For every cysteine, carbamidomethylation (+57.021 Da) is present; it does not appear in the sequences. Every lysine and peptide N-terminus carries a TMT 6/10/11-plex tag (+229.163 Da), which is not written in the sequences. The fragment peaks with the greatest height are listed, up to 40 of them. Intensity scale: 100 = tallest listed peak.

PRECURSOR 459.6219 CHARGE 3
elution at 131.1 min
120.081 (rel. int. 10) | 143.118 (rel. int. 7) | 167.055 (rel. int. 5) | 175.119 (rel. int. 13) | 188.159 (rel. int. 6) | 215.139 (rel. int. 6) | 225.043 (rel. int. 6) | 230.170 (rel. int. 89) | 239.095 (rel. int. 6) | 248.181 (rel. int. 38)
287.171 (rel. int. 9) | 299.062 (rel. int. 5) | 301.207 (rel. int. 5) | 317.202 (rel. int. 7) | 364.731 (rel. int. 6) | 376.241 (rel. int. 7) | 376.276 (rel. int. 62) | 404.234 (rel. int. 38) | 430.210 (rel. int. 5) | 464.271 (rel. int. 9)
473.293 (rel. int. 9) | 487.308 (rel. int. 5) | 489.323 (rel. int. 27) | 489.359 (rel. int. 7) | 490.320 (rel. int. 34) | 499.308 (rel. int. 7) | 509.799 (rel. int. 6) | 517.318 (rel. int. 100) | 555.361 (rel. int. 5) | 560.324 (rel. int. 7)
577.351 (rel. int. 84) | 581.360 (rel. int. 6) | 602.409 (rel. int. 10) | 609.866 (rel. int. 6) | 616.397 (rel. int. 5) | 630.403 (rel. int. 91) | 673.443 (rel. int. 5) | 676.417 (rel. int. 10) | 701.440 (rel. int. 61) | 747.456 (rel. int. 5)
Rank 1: SSLLAVSNK
Assignment confidence: 0.99
Could also be: none
Chemical formula: C55[13C]8H111N13[15N]2O18
Calculated monoisotopic mass: 1375.8441 Da
Share of listed intensity explained: 79%
Bonds covered: 8 of 8
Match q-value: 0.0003
Source protein: Nuclear pore complex protein Nup214 (NUP214, P35658)
Observed mass: 1375.844 Da
Explained peaks: whole tag (230.170); b1 (317.202); a2 (376.241); y1 (376.276); b2 (404.234); y2-NH3 (473.293); a3 (489.323); y2 (490.320); b3-H2O (499.308); b3 (517.318); y3-NH3 (560.324); y3 (577.351); a4 (602.409); b4 (630.403); a5 (673.443); y4 (676.417); b5 (701.440); y5 (747.456)

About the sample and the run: organism=Homo sapiens. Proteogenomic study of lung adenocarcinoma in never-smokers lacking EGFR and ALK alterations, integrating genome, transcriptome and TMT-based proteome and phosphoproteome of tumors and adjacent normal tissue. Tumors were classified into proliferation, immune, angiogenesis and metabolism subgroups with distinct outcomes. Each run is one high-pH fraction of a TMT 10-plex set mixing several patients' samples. The sample: material: lung tissue; clinical group: never-smoker lung adenocarcinoma without EGFR or ALK alteration; extract: tryptic peptides, high-pH reversed-phase fraction, global proteome; fraction: 21. Protein digestion was performed with trypsin. These are HCD spectra acquired on Q Exactive.